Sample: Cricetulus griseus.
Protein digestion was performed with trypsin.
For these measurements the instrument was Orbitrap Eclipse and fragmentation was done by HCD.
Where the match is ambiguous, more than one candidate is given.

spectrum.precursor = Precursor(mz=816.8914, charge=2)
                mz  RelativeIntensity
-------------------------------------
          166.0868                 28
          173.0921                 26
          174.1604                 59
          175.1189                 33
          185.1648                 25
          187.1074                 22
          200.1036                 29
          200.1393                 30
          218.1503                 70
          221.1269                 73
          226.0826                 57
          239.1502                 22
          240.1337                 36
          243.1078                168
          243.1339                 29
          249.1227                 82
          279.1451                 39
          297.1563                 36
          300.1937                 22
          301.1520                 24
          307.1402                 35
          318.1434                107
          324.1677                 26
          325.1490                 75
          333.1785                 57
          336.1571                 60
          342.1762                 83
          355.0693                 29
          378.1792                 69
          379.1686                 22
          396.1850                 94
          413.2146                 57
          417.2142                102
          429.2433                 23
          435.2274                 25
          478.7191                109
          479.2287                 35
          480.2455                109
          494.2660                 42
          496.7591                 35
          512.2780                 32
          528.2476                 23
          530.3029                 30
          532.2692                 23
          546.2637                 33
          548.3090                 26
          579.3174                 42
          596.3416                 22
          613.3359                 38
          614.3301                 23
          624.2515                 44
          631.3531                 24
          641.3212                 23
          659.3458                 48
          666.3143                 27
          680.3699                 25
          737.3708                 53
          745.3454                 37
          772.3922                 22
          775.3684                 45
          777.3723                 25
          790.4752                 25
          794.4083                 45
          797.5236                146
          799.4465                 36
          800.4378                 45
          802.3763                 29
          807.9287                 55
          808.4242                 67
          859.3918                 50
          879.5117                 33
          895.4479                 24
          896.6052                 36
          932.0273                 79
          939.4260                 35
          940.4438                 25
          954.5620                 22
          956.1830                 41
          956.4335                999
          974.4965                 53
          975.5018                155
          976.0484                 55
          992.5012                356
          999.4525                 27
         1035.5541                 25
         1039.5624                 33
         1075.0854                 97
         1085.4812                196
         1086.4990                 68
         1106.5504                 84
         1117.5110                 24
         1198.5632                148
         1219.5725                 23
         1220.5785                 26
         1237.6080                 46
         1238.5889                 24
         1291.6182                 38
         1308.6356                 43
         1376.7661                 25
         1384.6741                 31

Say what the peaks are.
{"y(1) +R": 175.1189, "y(7)": 745.3454, "y(8) +G": 802.3763, "y(9) +G": 859.3918, "y(10) +P": 956.4335, "y(10)++": 478.7191, "y(11) +E": 1085.4812, "y(12) +L": 1198.5632, "y(14) +SV": 1384.6741, "b(2) +TF": 249.1227, "b(3) +S": 336.1571, "b(4) +V": 435.2274, "b(5) +L": 548.3090, "y(10)-NH3": 939.4260, "b(3)-H2O": 318.1434, "b(4)-H2O": 417.2142, "b(5)-H2O": 530.3029, "b(6)-H2O": 659.3458, "a(2)": 221.1269, "SVL internal": 300.1937}

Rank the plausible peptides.
1) TFSVLEPGGPGGC[Carbamidomethyl]AQR, probability 0.99